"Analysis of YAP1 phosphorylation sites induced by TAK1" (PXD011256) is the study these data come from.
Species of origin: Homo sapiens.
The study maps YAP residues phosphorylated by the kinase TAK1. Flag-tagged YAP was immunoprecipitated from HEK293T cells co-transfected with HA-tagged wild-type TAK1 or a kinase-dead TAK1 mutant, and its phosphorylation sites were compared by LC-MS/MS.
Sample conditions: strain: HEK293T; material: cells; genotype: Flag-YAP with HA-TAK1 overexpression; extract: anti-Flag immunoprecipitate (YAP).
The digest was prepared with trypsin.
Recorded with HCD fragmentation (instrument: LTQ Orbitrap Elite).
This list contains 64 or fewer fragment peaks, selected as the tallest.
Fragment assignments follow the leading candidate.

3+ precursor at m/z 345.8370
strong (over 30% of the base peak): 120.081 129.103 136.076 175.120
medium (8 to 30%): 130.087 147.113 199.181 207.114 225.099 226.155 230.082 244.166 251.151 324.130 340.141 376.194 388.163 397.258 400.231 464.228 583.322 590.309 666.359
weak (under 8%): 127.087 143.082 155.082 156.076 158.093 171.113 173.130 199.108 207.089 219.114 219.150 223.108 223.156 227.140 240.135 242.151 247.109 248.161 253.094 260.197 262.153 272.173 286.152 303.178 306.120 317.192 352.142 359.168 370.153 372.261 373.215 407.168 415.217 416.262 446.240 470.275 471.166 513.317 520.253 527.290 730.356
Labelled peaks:
| m/z | ion |
|---|---|
| 129.10 | y(1)-H2O |
| 130.09 | y(1)-NH3 |
| 136.08 | immonium Y |
| 143.08 | b(2) |
| 147.11 | y(1) |
| 260.20 | y(2) |
| 324.13 | internal-ADH |
| 397.26 | y(3) |
| 471.17 | internal-M[Oxidation]ADH |
| 583.32 | y(5) |
| 666.36 | y(6)-CH4SO |
| 730.36 | y(6) |
Putative peptide: AAYM[Oxidation]ADHLK
Confidence: 99%
Competing matches: -
Mods: oxidation on M4; Elemental formula: C45H70N12O14S; Backbone bonds with an ion: 6 of 8; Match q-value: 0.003; Species: Homo sapiens; Measured neutral mass: 1034.489 Da